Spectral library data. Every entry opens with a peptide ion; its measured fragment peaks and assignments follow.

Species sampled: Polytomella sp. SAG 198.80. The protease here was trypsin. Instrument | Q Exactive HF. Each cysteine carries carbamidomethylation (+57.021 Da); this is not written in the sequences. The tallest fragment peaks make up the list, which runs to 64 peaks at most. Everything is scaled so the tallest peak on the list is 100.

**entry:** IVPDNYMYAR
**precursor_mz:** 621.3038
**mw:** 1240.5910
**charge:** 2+
175.12; 2 "y1"
213.09; 1
244.17; 2
247.14; 2
257.16; 1
327.13; 1 "internal PDN"
346.21; 2
356.23; 1
379.71; 2
398.17; 2
431.23; 1
511.25; 2
515.23; 3 "y8^2"
540.26; 4 "y4"
548.28; 6
549.63; 1
549.96; 2
568.81; 2
582.29; 3
602.37; 2
619.40; 100
625.36; 3
661.37; 5
689.38; 2
703.32; 5 "y5"
717.89; 5
752.40; 3
758.42; 36
764.42; 2
775.41; 8
817.37; 15 "y6"
823.94; 4
861.46; 3
889.45; 6
895.47; 6
932.39; 23 "y7"
952.50; 17
1029.45; 39 "y8"
1065.59; 10
1136.61; 14
1249.70; 5
$$$$
Probability correct: 99%

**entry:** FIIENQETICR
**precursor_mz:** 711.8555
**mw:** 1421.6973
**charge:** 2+
120.08; 5 "Imm-F"
129.10; 2
147.11; 1
157.13; 1
175.12; 2 "y1"
185.13; 1
215.14; 2 "internal TI"
219.15; 4
233.16; 11 "a2"
243.13; 2 "internal IE"
244.17; 2
261.16; 7 "b2"
268.16; 1
304.17; 1
318.12; 1 "y2-17"
331.20; 4
335.15; 3 "y2"
353.26; 2
355.20; 1
372.15; 1 "internal ENQ"
381.25; 1
398.20; 2
432.25; 2
437.15; 1
440.29; 2
448.23; 2 "y3"
450.27; 2
468.28; 7
489.26; 1
501.30; 3
547.27; 3
549.28; 10 "y4"
602.22; 2
624.37; 1
640.27; 2
678.32; 14 "y5"
693.44; 6
697.32; 2
715.33; 1
766.89; 14
789.36; 5 "y6-17"
806.38; 13 "y6"
821.37; 5
823.40; 3
839.40; 3
903.39; 9 "y7-17"
920.42; 51 "y7"
969.43; 9
1031.45; 19 "y8-18"
1049.47; 84 "y8"
1060.44; 7
1110.49; 16
1145.53; 7 "y9-17"
1162.55; 100 "y9"
1173.51; 7
$$$$
Probability correct: 99%

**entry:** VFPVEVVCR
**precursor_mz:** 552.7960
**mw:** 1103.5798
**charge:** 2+
110.07; 2
120.08; 10 "Imm-F"
129.10; 6
130.09; 2
136.08; 8
147.11; 4
169.13; 10 "internal PV-28"
173.13; 5
175.12; 5 "y1"
181.10; 2
183.15; 2
187.14; 6
197.13; 9 "internal PV"
201.12; 5
211.14; 4
215.14; 6
219.15; 7 "a2"
221.13; 3
230.11; 10
258.14; 3
275.17; 2
276.14; 4
301.15; 2
310.21; 3
314.10; 3
317.22; 2
318.12; 2 "y2-17"
322.19; 10
326.17; 4 "internal PVE"
335.15; 2 "y2"
374.24; 11
381.25; 3
425.24; 3 "internal PVEV"
429.73; 8 "y7^2"
434.22; 4 "y3"
473.25; 3
487.32; 9
493.26; 2
499.19; 2
510.26; 4
524.30; 2
533.29; 23 "y4"
550.29; 12
575.28; 2
605.26; 2
620.31; 4
624.34; 2
633.33; 3
644.31; 6 "y5-18"
662.33; 96 "y5"
678.31; 3
731.44; 9
761.40; 57 "y6"
788.47; 77
791.43; 10
805.44; 4
841.42; 6 "y7-17"
858.45; 100 "y7"
879.45; 6
887.54; 48
905.44; 8
920.48; 8
927.38; 7
989.58; 19
$$$$
Probability correct: 99%

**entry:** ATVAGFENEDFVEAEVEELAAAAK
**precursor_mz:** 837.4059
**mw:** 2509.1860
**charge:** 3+
120.08; 6 "Imm-F"
136.08; 2
147.11; 2 "y1"
175.12; 3
183.15; 5
197.13; 2
200.14; 6 "y2-18"
211.14; 4
219.15; 2
228.13; 3 "internal VAG"
229.12; 2
247.14; 2
254.15; 4 "b3-18"
277.16; 2
282.14; 4
289.19; 2 "y3"
300.16; 2
302.15; 6
324.23; 2
331.20; 9
355.16; 2
360.23; 4 "y4"
393.25; 2
413.24; 2
415.23; 4
424.22; 2
428.26; 9
431.26; 3 "y5"
435.24; 7
437.31; 3
443.21; 2 "internal EELA"
468.25; 3
496.25; 2
503.25; 4
544.34; 4 "y6"
550.39; 4
556.26; 4
561.34; 2
567.31; 2
585.28; 3
626.29; 30
653.29; 3
673.38; 12 "y7"
676.32; 4 "b7"
724.36; 4
750.41; 14
772.33; 5
784.41; 6 "y8-18"
802.43; 32 "y8"
820.57; 7
849.48; 10
860.39; 8
889.45; 17
901.50; 22 "y9"
944.38; 14
972.49; 16
1030.53; 17 "y10"
1034.44; 20 "b10"
1063.61; 24
1101.58; 15 "y11"
1147.58; 22
1154.52; 30
1251.56; 62
1259.73; 100
$$$$
Probability correct: 99%